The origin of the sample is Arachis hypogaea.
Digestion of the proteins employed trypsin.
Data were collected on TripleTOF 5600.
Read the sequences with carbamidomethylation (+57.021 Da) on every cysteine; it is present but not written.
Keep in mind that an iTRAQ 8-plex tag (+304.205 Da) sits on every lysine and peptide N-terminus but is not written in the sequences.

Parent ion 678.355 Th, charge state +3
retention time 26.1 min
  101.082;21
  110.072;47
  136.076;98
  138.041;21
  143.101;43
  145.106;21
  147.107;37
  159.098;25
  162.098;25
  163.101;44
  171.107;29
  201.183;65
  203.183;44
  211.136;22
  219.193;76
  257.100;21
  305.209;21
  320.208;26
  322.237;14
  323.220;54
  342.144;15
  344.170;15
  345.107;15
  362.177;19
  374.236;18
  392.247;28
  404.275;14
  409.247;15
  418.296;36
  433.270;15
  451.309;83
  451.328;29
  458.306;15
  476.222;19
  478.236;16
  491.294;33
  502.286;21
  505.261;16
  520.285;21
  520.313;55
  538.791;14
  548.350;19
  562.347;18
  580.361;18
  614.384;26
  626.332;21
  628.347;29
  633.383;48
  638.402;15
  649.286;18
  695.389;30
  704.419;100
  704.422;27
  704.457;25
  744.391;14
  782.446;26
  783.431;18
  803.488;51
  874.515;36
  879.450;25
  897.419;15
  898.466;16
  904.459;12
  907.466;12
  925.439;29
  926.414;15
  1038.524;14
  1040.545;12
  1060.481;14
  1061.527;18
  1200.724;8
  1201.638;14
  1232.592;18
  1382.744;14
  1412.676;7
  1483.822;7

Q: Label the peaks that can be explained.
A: 136.076 imm. Y, 305.209 cleaved tag, 392.247 b1, 451.309 y1, 502.286 b2-H2O, 520.313 b2, 562.347 y2-H2O, 580.361 y2, 633.383 b3, 695.389 y3, 704.422 b4, 803.488 b5, 874.515 b6, 879.450 y5-H2O

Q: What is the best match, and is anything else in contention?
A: SQLAVAVYDSDEK
Assignment confidence: 0.99